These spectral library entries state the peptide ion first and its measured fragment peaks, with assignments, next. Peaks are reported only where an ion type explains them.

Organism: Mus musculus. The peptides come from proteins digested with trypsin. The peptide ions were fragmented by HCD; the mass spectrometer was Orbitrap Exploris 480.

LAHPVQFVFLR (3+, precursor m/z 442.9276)
m/z 175.119: 31 <y1+>
m/z 322.191: 9 <b3+>
m/z 419.240: 100 <b4+>
m/z 518.306: 7 <b5+>
m/z 534.338: 9 <y4+>
m/z 646.371: 11 <b6+>
m/z 681.408: 9 <y5+>
Estimated confidence: confident

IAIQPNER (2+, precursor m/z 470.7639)
m/z 101.071: 25 <immonium Q>
m/z 102.056: 42 <immonium E>
m/z 157.134: 44 <a2+>
m/z 175.120: 37 <y1+>
m/z 185.128: 32 <b2+>
m/z 515.256: 100 <y4+>
m/z 643.317: 28 <y5+>
m/z 756.404: 36 <y6+>
m/z 827.425: 35 <y7+>
Estimated confidence: confident

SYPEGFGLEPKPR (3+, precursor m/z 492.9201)
m/z 175.119: 16 <y1+>
m/z 199.108: 31 <int(PE-CO)>
m/z 223.108: 100 <a2+>
m/z 227.103: 21 <int(PE)>
m/z 249.164: 16 <y4++>
m/z 272.171: 53 <y2+>
m/z 284.123: 9 <int(PEG)>
m/z 409.557: 15 <y11+++>
m/z 497.321: 64 <y4+>
m/z 500.783: 15 <y9++>
m/z 565.305: 12 <y10++>
m/z 565.807: 14 <y10++ isotope>
m/z 613.830: 25 <y11++>
m/z 626.365: 17 <y5+>
m/z 796.476: 14 <y7+>
m/z 1000.563: 24 <y9+>
Estimated confidence: confident

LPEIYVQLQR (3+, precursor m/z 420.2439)
m/z 136.076: 49 <immonium Y>
m/z 175.120: 38 <y1+>
m/z 227.102: 46 <int(PE)>
m/z 303.178: 42 <y2+>
m/z 340.187: 100 <b3+>
m/z 416.262: 88 <y3+>
m/z 453.273: 48 <b4+>
m/z 527.294: 91 <y4-NH3+>
m/z 544.322: 87 <y4+>
m/z 588.341: 36 <a5+>
m/z 616.338: 38 <b5+>
Estimated confidence: confident